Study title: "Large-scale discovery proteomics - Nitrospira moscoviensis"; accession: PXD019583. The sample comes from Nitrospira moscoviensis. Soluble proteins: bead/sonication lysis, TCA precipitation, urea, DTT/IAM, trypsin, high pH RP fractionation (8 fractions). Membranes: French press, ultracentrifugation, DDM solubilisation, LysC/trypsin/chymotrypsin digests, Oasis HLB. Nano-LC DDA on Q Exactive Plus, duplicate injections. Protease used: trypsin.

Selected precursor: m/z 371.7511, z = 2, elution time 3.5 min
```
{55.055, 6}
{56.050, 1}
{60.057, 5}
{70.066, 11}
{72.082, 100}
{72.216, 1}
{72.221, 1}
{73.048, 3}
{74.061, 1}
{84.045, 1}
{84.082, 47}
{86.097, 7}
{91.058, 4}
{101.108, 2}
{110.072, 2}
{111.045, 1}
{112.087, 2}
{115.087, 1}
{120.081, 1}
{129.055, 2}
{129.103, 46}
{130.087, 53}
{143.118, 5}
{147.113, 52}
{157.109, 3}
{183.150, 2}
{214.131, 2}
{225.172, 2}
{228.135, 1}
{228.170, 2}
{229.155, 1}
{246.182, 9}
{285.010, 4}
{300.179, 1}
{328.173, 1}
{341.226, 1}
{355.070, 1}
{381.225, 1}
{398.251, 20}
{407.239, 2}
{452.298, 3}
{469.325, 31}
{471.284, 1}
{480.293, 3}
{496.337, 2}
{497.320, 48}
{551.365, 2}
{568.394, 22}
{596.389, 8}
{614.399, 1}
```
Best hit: RIAGVVK
Confidence in the match: probable, 90%
PTMs: none
Chemical formula: C33H63N11O8
Theoretical neutral mass: 741.4861 Da
Backbone bonds with an ion: 4 of 6
Neutral mass: 741.488 Da
Specificity: one end was not made by the enzyme
Order not fixed by the main ion series: R1-A3
Annotation: 72.082: V immonium; 84.082: K-NH3 immonium; 86.097: L/I immonium; 101.108: K immonium; 112.087: R-NH3 immonium; 129.103: y1-H2O; 130.087: y1-NH3; 147.113: y1; 228.135: internal-AGV; 228.170: y2-H2O; 229.155: y2-NH3; 246.182: y2; 341.226: b3; 381.225: b4-NH3; 398.251: b4; 469.325: a5; 480.293: b5-NH3; 497.320: b5; 568.394: a6; 596.389: b6